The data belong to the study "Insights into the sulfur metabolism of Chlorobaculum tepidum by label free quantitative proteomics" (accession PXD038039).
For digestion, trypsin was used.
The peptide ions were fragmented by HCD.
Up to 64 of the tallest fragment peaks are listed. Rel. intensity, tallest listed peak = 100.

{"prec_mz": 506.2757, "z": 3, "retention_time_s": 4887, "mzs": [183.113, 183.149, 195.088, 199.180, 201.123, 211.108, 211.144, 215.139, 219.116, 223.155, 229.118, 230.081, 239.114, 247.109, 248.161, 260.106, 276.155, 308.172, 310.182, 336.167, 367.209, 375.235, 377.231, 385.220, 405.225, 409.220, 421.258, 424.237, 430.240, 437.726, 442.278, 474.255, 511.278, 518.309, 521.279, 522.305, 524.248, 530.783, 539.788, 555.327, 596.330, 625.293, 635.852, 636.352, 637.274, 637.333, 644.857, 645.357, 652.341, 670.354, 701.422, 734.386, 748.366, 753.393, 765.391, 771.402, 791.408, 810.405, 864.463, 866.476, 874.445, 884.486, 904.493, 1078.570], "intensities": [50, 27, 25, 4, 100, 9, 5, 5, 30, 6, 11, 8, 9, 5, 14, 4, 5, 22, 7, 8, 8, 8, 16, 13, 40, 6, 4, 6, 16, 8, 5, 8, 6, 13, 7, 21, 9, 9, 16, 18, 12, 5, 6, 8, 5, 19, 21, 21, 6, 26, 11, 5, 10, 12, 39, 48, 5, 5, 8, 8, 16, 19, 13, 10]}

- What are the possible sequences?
  EVPIGHITN(+0.98)GIHTK, probability 0.99

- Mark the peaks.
  PI-CO internal at 183.15; GH internal at 195.09; a2 at 201.12; b2-H2O at 211.11; PI internal at 211.14; IT internal at 215.14; b2 at 229.12; HT internal at 239.11; y2 at 248.16; IGH internal at 308.17; y3-H2O at 367.21; y3 at 385.22; PIGH internal at 405.23; GHIT internal at 409.22; IGHI internal at 421.26; b8^2+ at 424.24; y12^3+ at 430.24; y9^2+ at 511.28; PIGHI internal at 518.31; y10-H2O^2+ at 530.78; y10^2+ at 539.79; y5 at 555.33; y11^2+ at 596.33; y12-H2O^2+ at 635.85; y12-H2O^2+ isotope at 636.35; y12^2+ at 644.86; y12^2+ isotope at 645.36; y6-H2O at 652.34; y6 at 670.35; y7-H2O at 753.39; y7 at 771.40; y8-H2O at 866.48; y8 at 884.49; y10 at 1078.57